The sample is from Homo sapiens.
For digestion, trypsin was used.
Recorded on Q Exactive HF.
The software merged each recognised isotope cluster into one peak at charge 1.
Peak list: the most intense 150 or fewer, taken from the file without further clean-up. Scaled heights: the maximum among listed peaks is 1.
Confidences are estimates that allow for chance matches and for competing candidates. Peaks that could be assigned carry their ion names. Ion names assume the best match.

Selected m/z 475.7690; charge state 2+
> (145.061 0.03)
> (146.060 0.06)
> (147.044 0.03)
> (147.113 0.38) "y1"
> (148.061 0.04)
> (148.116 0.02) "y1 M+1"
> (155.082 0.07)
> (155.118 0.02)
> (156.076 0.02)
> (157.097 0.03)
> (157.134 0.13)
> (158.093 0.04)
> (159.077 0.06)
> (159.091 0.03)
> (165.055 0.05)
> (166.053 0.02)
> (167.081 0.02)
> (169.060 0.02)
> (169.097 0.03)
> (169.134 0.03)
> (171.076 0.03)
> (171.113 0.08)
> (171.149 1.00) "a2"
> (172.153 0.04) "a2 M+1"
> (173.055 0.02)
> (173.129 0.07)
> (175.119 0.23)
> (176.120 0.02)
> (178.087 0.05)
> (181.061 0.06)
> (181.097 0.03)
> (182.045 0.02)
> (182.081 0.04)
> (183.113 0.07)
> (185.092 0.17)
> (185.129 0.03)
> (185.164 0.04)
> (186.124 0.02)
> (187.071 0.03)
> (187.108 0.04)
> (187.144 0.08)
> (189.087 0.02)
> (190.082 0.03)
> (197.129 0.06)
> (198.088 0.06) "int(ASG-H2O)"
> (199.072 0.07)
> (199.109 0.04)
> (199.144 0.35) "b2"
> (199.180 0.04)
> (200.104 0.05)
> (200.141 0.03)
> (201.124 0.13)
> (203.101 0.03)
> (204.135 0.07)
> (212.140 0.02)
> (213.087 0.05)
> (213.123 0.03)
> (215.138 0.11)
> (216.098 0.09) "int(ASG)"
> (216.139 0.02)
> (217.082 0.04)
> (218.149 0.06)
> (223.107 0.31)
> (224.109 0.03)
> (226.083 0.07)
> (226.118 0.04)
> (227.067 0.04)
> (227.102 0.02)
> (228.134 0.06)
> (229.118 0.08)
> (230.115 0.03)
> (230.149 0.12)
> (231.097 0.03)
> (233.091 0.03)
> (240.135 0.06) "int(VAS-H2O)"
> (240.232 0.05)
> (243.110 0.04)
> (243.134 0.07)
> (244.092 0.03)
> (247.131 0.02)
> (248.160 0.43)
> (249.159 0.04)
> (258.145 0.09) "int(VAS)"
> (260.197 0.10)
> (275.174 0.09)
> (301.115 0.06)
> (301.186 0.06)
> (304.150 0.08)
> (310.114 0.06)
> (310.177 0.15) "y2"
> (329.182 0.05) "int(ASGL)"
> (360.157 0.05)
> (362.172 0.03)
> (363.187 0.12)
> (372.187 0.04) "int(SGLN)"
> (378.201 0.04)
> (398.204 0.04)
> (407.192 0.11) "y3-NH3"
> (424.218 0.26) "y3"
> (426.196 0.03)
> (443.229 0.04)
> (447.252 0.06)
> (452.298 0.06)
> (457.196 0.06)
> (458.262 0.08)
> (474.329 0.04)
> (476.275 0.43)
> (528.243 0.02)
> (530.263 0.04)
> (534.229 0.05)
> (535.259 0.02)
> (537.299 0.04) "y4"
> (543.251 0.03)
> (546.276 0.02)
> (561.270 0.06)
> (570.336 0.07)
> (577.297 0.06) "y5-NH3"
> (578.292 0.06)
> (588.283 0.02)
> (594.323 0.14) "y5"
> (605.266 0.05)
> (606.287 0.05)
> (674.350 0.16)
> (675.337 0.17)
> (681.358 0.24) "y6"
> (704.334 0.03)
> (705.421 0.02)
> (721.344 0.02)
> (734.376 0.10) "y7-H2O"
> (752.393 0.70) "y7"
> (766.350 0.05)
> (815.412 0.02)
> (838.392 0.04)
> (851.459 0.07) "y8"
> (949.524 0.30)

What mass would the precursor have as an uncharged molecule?
949.523 Da, obtained as 2 × (m/z − 1.00728).

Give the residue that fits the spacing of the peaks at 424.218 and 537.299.
For a gap of 113.081, the match is leucine or isoleucine (L/I), with residue mass 113.084.

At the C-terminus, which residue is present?
Residue: lysine (K).

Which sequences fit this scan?
VVASGLNYK
Chance of being right: 0.99

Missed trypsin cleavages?
No site was missed.

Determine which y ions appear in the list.
y1, y2, y3, y4, y5, y6, y7 and y8.

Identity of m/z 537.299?
m/z 537.299 is assigned as y4, that is, the last 4 residues (LNYK), charge 1+.